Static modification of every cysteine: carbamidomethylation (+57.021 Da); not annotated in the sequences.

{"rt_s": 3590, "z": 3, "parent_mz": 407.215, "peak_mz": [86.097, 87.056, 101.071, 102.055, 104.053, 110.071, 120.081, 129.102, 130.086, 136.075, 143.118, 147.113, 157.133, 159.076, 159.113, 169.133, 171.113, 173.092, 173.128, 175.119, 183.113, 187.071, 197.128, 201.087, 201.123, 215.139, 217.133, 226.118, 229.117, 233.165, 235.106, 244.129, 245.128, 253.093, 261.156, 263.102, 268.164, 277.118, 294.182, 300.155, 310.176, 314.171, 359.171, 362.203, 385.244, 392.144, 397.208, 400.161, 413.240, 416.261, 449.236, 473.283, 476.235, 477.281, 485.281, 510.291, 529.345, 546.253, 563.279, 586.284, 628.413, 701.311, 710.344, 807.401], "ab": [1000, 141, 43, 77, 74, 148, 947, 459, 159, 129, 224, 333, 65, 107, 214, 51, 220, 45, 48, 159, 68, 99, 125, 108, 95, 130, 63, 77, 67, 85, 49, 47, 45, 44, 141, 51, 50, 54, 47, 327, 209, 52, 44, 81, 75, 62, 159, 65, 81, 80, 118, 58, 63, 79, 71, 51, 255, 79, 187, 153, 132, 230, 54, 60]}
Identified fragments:
m/z 147.113: y1 +K
m/z 261.156: y2 +N
m/z 362.203: y3 +T
m/z 449.236: y4 +S
m/z 563.279: y5 +N
m/z 710.344: y6 +F
m/z 807.401: y7 +P
m/z 171.113: b2 +VA
m/z 300.155: b3 +E
m/z 413.240: b4 +I
m/z 510.291: b5 +P
m/z 129.102: y1-H2O
m/z 130.086: y1-NH3
m/z 244.129: y2-NH3
m/z 173.092: y3-NH3^2
m/z 546.253: y5-NH3
m/z 143.118: a2
m/z 385.244: a4
m/z 201.087: internal-AE
m/z 217.133: internal-PF-CO
m/z 245.128: internal-PF
m/z 314.171: internal-AEI
m/z 359.171: internal-PFN
m/z 86.097: Imm-L/I
m/z 87.056: Imm-N
m/z 102.055: Imm-E
m/z 120.081: Imm-F
Top candidate: VAEIPFNSTNK
ID confidence: 99%
Molecular formula: C54H86N14O18; Calculated monoisotopic mass: 1218.6245 Da; Intensity explained: 59%; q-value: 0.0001

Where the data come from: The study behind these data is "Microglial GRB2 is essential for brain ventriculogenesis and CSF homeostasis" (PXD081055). The sample under study is from Mus musculus. Sample details: material: whole brain; genotype: wild type (Grb2 fl/fl control). Peptides were generated by digestion with trypsin. The instrument was Q Exactive Plus, and the fragmentation method was HCD.